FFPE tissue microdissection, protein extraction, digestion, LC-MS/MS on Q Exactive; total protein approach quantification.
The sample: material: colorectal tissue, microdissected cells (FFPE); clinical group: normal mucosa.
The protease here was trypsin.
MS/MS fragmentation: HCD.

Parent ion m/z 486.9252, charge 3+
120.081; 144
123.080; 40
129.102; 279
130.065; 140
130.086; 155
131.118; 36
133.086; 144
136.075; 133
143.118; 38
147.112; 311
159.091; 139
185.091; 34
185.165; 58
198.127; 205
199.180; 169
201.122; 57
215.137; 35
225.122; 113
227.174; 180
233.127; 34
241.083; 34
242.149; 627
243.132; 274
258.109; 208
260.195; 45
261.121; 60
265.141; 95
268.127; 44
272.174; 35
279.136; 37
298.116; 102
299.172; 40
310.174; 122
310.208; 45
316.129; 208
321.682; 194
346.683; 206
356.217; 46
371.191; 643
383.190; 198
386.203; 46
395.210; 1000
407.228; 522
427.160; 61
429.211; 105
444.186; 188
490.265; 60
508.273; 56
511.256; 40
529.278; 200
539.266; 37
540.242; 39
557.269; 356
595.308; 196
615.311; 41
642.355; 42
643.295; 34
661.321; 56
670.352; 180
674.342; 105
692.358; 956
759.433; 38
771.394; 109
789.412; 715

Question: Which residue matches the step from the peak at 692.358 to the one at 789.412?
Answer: Observed 97.054, residue mass 97.053, matched to proline (P).

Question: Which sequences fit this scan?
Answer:
1. IQEWIPPSTPYK [99%]

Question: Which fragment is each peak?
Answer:
129.102: y(1)-18
130.086: y(1)-17
136.075: Imm-Y
147.112: y(1)
159.091: Imm-W
185.091: internal PS
225.122: b(2)-17
233.127: internal PY-28
242.149: b(2)
258.109: internal QE
261.121: internal PY
298.116: internal EW-18
310.174: y(2)
316.129: internal EW
346.683: y(6)^2
371.191: b(3)
383.190: internal PPST
386.203: y(7)-18^2
395.210: y(7)^2
407.228: y(3)
429.211: internal EWI
444.186: internal QEW
490.265: y(4)-18
508.273: y(4)
529.278: a(4)
540.242: b(4)-17
557.269: b(4)
595.308: y(5)
642.355: a(5)
670.352: b(5)
674.342: y(6)-18
692.358: y(6)
771.394: y(7)-18
789.412: y(7)

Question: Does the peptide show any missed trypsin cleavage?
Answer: The peptide contains none.